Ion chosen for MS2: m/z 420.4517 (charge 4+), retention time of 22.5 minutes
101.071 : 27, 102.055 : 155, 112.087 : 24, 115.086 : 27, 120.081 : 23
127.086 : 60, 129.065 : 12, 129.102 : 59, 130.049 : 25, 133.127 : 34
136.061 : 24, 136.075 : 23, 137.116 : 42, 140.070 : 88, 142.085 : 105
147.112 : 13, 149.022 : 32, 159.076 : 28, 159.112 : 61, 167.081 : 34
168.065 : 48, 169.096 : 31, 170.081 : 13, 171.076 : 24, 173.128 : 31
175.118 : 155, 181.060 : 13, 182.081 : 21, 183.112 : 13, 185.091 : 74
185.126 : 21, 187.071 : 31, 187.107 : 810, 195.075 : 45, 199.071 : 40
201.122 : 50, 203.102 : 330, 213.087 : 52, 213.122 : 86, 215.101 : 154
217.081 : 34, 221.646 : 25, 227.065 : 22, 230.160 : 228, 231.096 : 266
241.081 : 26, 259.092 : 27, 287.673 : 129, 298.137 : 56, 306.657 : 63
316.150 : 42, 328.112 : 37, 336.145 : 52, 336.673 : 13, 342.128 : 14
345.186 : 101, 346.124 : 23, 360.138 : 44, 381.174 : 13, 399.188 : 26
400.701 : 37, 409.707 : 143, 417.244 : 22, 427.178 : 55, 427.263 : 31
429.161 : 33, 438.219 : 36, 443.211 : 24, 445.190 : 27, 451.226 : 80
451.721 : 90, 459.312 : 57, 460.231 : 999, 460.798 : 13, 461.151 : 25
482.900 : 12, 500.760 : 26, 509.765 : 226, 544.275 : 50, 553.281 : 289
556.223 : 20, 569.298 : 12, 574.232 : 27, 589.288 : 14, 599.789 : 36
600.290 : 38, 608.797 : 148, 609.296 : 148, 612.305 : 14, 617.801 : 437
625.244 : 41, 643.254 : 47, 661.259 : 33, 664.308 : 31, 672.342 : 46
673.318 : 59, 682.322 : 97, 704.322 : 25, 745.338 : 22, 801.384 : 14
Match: DVTEESVTEDDKRR (99%)
Modifications: none
Elemental formula: C66H111N21O30
Calculated monoisotopic mass: 1677.7806 Da
Share of listed intensity explained: 78%
Bonds covered: 11 of 13
From protein: Overexpressed in colon carcinoma 1 protein (OCC1, Q8TAD7)
Position in protein: 23-36
Order taken from the database: D1-V2, K12-R13
Annotation: 102.055 (immonium E); 112.087 (immonium R-NH3); 173.128 (internal-VT-CO); 175.118 (y1); 183.112 (internal-VT-H2O); 187.107 (a2); 199.071 (internal-ES-H2O); 201.122 (internal-VT); 203.102 (internal-TE-CO); 213.087 (internal-TE-H2O); 215.101 (b2); 217.081 (internal-ES); 221.646 (y3-NH3++); 230.160 (y3++); 231.096 (internal-TE); 241.081 (internal-EE-H2O); 259.092 (internal-EE); 287.673 (y4++); 298.137 (b3-H2O); 316.150 (b3); 328.112 (internal-EES-H2O); 336.673 (y5-NH3++); 342.128 (internal-TEE-H2O); 345.186 (y5++); 346.124 (internal-EES); 360.138 (internal-TEE); 400.701 (y6-H2O++); 409.707 (y6++); 427.178 (b4-H2O); 445.190 (b4); 451.226 (y7-H2O++); 451.721 (y7-NH3++); 459.312 (y3); 460.231 (y7++); 461.151 (internal-TEDD); 500.760 (y8-H2O++); 509.765 (y8++); 544.275 (y9-H2O++); 553.281 (y9++); 556.223 (b5-H2O); 574.232 (b5); 608.797 (y10-H2O++); 609.296 (y10-H2O++ isotope); 617.801 (y10++); 643.254 (b6-H2O); 661.259 (b6); 672.342 (y5-NH3); 673.318 (y11-H2O++); 682.322 (y11++); 801.384 (y6-NH3)

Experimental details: Origin (species): Homo sapiens. Recorded for this sample: extract: whole proteome; method: triplex SILAC (light/medium/heavy), basic reversed-phase fractionation, Q Exactive; silac mix: light lenalidomide 1 uM, medium lenalidomide 10 uM, heavy DMSO; fraction: A. Protease: trypsin. The fragmentation method was HCD.